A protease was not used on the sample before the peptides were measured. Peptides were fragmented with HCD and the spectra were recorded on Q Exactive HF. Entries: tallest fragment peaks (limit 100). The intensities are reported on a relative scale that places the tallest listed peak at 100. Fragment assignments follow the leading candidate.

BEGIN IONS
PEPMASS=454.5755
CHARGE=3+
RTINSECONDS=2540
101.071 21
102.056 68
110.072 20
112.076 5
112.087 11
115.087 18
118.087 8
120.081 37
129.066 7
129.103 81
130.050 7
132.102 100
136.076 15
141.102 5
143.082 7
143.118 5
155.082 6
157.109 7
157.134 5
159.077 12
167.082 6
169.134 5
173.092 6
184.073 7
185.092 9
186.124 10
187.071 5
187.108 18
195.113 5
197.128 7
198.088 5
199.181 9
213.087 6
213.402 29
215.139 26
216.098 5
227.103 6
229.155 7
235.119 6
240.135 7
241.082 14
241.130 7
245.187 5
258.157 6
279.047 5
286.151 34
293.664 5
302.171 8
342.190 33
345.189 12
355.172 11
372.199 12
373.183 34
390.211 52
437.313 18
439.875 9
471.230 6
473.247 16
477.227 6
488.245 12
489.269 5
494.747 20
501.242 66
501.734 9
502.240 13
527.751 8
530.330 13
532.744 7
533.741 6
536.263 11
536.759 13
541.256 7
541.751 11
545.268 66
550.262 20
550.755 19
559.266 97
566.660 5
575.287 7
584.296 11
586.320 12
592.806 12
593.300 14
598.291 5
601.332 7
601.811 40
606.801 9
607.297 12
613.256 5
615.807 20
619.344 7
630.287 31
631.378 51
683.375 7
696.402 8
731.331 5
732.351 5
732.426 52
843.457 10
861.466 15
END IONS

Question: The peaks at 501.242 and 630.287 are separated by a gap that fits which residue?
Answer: The gap comes to 129.045. The residue that fits is glutamate (E), residue mass 129.043.

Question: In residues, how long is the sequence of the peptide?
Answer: A total of 11 residues.

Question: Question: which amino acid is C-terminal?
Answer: L/I, that is, leucine or isoleucine.

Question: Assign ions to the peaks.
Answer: {"132.102": "y1+", "559.266": "b9++", "102.056": "immonium E", "501.242": "b4+", "732.426": "y6+", "631.378": "y5+", "373.183": "b3+", "286.151": "b2+", "630.287": "b5+", "101.071": "immonium Q", "550.262": "b9-H2O++", "615.807": "b10++", "494.747": "b8++", "550.755": "b9-NH3++", "473.247": "a4+", "861.466": "y7+", "530.330": "y4+", "607.297": "b10-NH3++", "345.189": "a3+", "488.245": "int(ETTR)", "355.172": "b3-H2O+", "112.087": "immonium R-NH3", "843.457": "y7-H2O+", "606.801": "b10-H2O++", "258.157": "a2+", "245.187": "y2+", "613.256": "b5-NH3+", "731.331": "b6+"}

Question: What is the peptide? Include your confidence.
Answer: RESQETTRELL
Certainty: 99%